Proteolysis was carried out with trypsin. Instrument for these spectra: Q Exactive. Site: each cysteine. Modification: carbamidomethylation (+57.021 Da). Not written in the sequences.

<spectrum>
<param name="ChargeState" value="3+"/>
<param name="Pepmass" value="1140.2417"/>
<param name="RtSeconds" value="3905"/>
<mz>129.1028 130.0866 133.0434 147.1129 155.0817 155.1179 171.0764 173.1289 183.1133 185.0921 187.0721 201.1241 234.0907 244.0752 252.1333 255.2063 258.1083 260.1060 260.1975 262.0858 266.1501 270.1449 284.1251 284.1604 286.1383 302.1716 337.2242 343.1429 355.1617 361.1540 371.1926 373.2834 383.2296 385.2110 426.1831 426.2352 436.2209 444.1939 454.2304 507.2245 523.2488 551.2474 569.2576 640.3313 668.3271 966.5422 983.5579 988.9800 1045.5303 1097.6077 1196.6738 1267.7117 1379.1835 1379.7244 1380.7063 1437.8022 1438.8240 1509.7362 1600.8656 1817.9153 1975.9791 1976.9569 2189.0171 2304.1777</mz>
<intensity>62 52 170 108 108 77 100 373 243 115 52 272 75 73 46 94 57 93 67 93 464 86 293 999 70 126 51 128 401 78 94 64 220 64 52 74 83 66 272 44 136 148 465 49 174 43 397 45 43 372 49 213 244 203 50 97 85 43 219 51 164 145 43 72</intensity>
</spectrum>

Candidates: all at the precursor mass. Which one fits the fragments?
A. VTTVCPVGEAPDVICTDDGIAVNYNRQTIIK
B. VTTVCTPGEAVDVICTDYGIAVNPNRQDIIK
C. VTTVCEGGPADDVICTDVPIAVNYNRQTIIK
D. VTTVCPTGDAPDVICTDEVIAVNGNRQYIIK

B; VTTVCTPGEAVDVICTDYGIAVNPNRQDIIK. Matches among the b and y ions: 6 for A, 17 for B, 6 for C and 6 for D.

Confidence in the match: 99%
Interpreted peaks:
y1-H2O 129.1028
y1-NH3 130.0866
imm(C(cam)) 133.0434
y1 147.1129
int PG 155.0817
a2 173.1289
b2-H2O 183.1133
int GE 187.0721
b2 201.1241
int CT-CO 234.0907
int CT-H2O 244.0752
int GEA 258.1083
int VC 260.1060
y2 260.1975
int CT 262.0858
int PGE 284.1251
b3-H2O 284.1604
int AVD 286.1383
b3 302.1716
int TVC-H2O 343.1429
int PGEA 355.1617
int TVC 361.1540
y3 373.2834
b4-H2O 383.2296
int AVDV 385.2110
int PGEAV 454.2304
int PGEAVD 569.2576
y8-NH3 966.5422
y8 983.5579
y17^2+ 988.9800
y18^2+ 1045.5303
y9 1097.6077
y10 1196.6738
y11 1267.7117
y25^2+ 1379.1835
y13 1437.8022
y27^2+ 1509.7362
y14 1600.8656
y17 1976.9569
y20 2304.1777